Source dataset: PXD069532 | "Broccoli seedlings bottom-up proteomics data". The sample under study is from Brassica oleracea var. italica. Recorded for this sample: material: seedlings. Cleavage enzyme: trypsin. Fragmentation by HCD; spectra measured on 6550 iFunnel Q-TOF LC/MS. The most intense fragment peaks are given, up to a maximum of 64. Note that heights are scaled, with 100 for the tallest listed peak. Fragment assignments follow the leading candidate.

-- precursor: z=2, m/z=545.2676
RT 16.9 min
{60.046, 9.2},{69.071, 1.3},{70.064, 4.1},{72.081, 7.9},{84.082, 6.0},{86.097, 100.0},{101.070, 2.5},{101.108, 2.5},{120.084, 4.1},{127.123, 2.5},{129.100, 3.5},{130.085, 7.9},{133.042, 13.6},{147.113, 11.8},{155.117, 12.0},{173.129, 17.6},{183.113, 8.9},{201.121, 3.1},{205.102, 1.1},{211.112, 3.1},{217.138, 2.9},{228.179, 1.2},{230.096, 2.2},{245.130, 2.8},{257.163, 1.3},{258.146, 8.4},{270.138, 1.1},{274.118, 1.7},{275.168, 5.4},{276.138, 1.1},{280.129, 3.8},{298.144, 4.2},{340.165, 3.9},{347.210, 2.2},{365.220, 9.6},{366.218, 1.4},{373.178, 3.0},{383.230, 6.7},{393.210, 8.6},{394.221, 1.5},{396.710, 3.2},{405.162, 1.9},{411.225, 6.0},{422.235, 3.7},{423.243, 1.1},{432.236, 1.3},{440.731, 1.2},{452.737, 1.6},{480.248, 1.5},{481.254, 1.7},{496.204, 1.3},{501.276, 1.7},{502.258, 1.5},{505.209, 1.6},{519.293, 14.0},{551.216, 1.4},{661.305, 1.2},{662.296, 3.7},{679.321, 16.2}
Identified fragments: [(147.113, "y1"), (275.168, "y2"), (422.235, "y3"), (519.293, "y4"), (679.321, "y5"), (340.165, "y5²⁺"), (396.710, "y6²⁺"), (211.112, "b2"), (298.144, "b3"), (411.225, "b4"), (130.085, "y1-NH3"), (257.163, "y2-H2O"), (258.146, "y2-NH3"), (502.258, "y4-NH3"), (662.296, "y5-NH3"), (280.129, "b3-H2O"), (393.210, "b4-H2O"), (183.113, "a2"), (383.230, "a4"), (245.130, "internal-PF"), (405.162, "internal-C(cam)PF"), (60.046, "S immonium"), (70.064, "P immonium"), (72.081, "V immonium"), (86.097, "L/I immonium"), (101.070, "Q immonium"), (101.108, "K immonium"), (133.042, "C(cam) immonium")]
Match: (pyro)-QVSIC(cam)PFQK
Confidence in the match: near certain, 99%
Could also be: none found
Modifications: cyclisation to pyroglutamate on the N-terminus and carbamidomethylation on C5
Elemental formula: C49H76N12O14S
Matched intensity: 74%
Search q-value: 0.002
Neutral mass: 1088.521 Da
Order not fixed by the main ion series: Q1-V2